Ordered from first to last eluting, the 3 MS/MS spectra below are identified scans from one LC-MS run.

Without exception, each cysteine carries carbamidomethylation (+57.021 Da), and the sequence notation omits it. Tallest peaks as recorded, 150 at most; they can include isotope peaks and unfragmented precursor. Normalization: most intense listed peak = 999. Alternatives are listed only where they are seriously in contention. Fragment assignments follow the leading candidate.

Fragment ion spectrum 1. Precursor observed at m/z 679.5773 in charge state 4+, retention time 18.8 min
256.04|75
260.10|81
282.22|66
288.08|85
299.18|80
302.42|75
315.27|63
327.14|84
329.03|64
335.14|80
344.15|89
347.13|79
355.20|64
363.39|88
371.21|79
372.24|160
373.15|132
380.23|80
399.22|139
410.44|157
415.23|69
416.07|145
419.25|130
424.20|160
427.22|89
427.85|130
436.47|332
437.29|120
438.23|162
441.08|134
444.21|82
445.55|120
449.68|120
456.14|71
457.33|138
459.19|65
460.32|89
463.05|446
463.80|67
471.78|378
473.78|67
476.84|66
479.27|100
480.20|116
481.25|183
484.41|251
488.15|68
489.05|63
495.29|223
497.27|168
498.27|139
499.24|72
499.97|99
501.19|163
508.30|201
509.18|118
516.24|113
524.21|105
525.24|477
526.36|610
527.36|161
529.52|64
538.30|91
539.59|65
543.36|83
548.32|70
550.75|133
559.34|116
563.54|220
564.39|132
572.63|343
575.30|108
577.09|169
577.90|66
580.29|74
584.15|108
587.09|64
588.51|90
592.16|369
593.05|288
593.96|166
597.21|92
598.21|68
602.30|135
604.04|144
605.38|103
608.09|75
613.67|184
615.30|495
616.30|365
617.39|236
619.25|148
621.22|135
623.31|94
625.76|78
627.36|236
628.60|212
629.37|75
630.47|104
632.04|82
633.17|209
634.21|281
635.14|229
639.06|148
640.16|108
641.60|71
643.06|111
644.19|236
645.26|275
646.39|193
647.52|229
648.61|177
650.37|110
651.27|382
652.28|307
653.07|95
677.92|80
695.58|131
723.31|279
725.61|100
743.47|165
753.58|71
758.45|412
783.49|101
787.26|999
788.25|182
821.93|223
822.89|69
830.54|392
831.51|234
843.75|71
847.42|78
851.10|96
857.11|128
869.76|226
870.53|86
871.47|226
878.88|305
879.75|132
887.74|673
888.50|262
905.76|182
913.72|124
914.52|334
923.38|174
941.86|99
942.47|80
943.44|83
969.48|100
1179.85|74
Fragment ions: 847.42: y7, 758.45: y14 2+, 787.26: y15 2+ +G, 525.24: y15 3+, 830.54: y16 2+ +S, 887.74: y17 2+ +N, 592.16: y17 3+, 501.19: b5, 615.30: b6 +N, 743.47: b7 +Q, 871.47: b8 +Q, 436.47: b8 2+, 942.47: b9 +A, 471.78: b9 2+, 572.63: b11 2+ +NS, 256.04: b3-NH3
Call: KGSNNNQQANSGATPAQAEEKETNVK [almost certain, 99%]
Mods: none | Theoretical neutral mass: 2714.2856 Da | Precursor mass error: -2.0 ppm | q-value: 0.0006 | Observed mass: 2714.280 Da

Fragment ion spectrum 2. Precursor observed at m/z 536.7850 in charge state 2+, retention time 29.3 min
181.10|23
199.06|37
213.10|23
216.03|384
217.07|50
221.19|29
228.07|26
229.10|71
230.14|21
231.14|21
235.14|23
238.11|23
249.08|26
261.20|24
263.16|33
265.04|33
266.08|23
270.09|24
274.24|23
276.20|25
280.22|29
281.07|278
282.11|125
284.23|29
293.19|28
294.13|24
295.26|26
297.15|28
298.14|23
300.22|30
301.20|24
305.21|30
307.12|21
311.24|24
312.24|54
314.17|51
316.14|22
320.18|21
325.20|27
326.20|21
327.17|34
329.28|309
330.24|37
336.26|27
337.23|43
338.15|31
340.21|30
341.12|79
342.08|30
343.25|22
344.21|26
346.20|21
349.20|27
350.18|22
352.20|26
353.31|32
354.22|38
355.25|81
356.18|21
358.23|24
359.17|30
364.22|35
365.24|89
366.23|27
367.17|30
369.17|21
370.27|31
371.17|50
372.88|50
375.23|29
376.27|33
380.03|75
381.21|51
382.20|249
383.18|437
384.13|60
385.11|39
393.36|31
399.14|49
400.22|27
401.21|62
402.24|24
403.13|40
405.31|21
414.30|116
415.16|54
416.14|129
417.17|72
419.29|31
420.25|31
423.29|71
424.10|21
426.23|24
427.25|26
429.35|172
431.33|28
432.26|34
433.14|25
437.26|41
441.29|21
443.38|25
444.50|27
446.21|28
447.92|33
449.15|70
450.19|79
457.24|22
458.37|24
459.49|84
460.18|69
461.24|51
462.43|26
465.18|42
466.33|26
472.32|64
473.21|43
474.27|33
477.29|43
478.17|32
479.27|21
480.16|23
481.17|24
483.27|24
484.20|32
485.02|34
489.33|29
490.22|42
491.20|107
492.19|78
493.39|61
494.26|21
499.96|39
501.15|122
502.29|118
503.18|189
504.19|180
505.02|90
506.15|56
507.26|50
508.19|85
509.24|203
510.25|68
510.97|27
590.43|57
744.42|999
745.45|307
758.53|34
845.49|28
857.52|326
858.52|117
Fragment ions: 305.21: y3 +ASK, 744.42: y7, 857.52: y8 +L, 429.35: y8 2+, 216.03: b2 +SQ, 329.28: b3 +L, 426.23: b4 +P, 312.24: b3-NH3, 745.45: y7 M+1, 858.52: y8 M+1
Call: SQLPLNDASK [highly likely, 95%]
Mods: none | Theoretical neutral mass: 1071.5560 Da | Precursor mass error: -0.6 ppm | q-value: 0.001 | Observed mass: 1071.555 Da

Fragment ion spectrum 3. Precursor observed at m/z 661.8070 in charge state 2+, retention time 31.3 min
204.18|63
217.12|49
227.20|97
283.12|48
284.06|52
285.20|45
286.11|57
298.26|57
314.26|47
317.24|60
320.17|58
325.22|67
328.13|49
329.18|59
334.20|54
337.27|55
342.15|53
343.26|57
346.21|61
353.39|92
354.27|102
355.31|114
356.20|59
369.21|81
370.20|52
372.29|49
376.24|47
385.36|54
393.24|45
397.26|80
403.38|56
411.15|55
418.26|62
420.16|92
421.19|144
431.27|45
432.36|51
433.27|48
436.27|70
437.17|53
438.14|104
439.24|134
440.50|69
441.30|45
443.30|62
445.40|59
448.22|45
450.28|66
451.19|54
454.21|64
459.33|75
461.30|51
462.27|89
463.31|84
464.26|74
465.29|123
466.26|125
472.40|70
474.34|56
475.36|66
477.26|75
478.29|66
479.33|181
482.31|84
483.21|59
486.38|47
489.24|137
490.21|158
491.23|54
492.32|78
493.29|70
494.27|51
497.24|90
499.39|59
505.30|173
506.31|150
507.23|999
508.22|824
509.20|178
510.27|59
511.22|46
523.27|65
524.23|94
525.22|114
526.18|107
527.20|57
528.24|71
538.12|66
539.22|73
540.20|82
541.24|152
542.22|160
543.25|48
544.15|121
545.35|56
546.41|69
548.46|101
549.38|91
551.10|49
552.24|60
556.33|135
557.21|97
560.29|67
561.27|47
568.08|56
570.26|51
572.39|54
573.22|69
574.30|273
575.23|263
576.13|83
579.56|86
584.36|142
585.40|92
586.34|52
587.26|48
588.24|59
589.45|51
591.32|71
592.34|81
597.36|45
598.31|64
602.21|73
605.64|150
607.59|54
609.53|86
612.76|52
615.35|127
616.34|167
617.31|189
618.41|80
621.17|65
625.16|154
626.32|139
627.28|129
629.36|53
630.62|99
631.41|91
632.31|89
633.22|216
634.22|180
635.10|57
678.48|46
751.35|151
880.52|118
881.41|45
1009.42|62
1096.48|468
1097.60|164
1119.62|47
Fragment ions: 204.18: y2 +GK, 317.24: y3 +I, 431.27: y4 +N, 591.32: y5 +C, 751.35: y6 +C, 880.52: y7 +E, 1009.42: y8 +E, 505.30: y8 2+, 1096.48: y9 +S, 227.20: b2 +IL, 314.26: b3 +S, 443.30: b4 +E, 572.39: b5 +E, 1119.62: b9, 574.30: y5-NH3, 286.11: a3, 881.41: y7 M+1, 1097.60: y9 M+1
Call: ILSEECCNIGK [highly likely, 90%]
Mods: only the fixed ones | Theoretical neutral mass: 1321.6006 Da | Precursor mass error: -0.9 ppm | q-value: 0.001 | Observed mass: 1321.599 Da

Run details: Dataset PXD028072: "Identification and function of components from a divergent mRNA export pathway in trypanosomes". The sample was prepared from Trypanosoma cruzi Dm28c. Recorded for this sample: strain: Dm28c; treatment: pull-down bait TceIF4AIII. Peptides were produced with trypsin as the protease. The instrument was LTQ Orbitrap XL ETD. Fragment tolerance: 0.5 m/z.